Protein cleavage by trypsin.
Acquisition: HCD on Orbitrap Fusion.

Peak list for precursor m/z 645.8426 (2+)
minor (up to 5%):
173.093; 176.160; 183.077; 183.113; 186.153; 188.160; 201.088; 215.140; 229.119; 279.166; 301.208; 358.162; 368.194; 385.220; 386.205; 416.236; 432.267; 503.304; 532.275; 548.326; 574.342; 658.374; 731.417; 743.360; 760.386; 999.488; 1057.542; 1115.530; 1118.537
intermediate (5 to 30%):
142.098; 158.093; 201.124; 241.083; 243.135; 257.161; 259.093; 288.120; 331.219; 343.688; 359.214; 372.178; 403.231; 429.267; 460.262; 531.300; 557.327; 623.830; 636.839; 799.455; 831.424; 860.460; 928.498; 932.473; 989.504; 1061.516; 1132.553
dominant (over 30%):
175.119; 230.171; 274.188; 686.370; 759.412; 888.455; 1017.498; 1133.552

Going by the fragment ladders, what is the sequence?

Precursor m/z 645.8426 at 2+ works out to 1289.671 Da neutral mass.

y fragments, read from the C-terminus, starting with one water and one proton (19.018):
y1 175.119: +156.101 = R
y2 274.188: +99.069 = V
y3 403.231: +129.043 = E
y4 532.275: +129.044 = E
y6 760.386: +228.111 = a gap that could be D + L/I, or E + V, or M + P
y7 831.424: +71.038 = A
y8 932.473: +101.049 = T
Mass difference, last y ion to MH+: 358.20 = E with the terminal +229.16

b series, read from the N-terminus, starting from a proton (1.007):
b1 359.214: +358.207 = E with the terminal +229.16
b2 460.262: +101.048 = T
b3 531.300: +71.038 = A
b5 759.412: +228.112 = a gap that could be D + L/I, or E + V, or M + P
b6 888.455: +129.043 = E
b7 1017.498: +129.043 = E
The gap from the last b ion to the whole peptide (MH+, less water) is 255.17, which corresponds to a gap that could be R + V

Sequence with mass gaps: [+229.1629]-ETA[228.112 Da]EEVR.

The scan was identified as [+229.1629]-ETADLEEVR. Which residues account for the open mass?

Gap 228.112 -> DL (228.111)
Its calculated mass is 1289.667 Da, and the precursor gives 1289.671.

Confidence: high
Peak assignments: 158.093 y1-NH3 | 173.093 TA internal | 175.119 y1 | 201.124 DL-CO internal | 215.140 LE-CO internal | 229.119 DL internal | 230.171 whole tag | 241.083 EE-H2O internal | 243.135 LE internal | 257.161 y2-NH3 | 259.093 EE internal | 274.188 y2 | 288.120 TAD internal | 331.219 a1 | 358.162 DLE internal | 359.214 b1 | 372.178 LEE internal | 385.220 y3-H2O | 386.205 y3-NH3 | 403.231 y3 | 432.267 a2 | 460.262 b2 | 503.304 a3 | 531.300 b3 | 532.275 y4 | 636.839 p-H2O^2+ | 731.417 a5 | 743.360 y6-NH3 | 759.412 b5 | 760.386 y6 | 831.424 y7 | 860.460 a6 | 888.455 b6 | 932.473 y8 | 989.504 a7 | 999.488 b7-H2O | 1017.498 b7